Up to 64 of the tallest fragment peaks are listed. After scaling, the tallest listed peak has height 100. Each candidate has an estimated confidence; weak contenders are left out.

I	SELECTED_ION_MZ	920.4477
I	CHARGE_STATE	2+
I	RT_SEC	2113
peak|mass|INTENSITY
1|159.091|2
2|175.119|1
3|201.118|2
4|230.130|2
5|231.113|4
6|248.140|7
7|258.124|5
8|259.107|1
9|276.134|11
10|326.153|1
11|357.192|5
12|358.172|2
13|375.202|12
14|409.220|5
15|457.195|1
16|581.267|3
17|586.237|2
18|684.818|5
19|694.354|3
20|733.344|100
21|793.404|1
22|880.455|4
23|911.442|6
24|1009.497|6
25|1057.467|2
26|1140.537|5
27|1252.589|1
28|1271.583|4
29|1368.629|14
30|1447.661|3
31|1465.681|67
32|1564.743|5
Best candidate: QFVPPMMESVLGDYAR [0.99]
Monoisotopic mass: 1838.8695 Da | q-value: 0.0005 | Source protein: Protein EXPORTIN 1A (XPO1, Q9SMV6) | Protein positions: 778-793 | Protein's organism: Arabidopsis thaliana | Measured neutral mass: 1838.881 Da
Annotated peaks: 175.119 y1 | 409.220 y3 | 581.267 y5 | 694.354 y6 | 880.455 y8 | 1009.497 y9 | 1140.537 y10 | 1271.583 y11 | 1368.629 y12 | 684.818 y12^2 | 1465.681 y13 | 733.344 y13^2 | 1564.743 y14 | 276.134 b2 | 375.202 b3 | 1447.661 y13-H2O | 258.124 b2-H2O | 259.107 b2-NH3 | 357.192 b3-H2O | 358.172 b3-NH3 | 248.140 a2 | 911.442 prec-H2O^2 | 326.153 internal-PPM | 457.195 internal-PPMM | 586.237 internal-PPMME

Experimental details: The origin of the sample is Arabidopsis thaliana. Digestion was done with trypsin.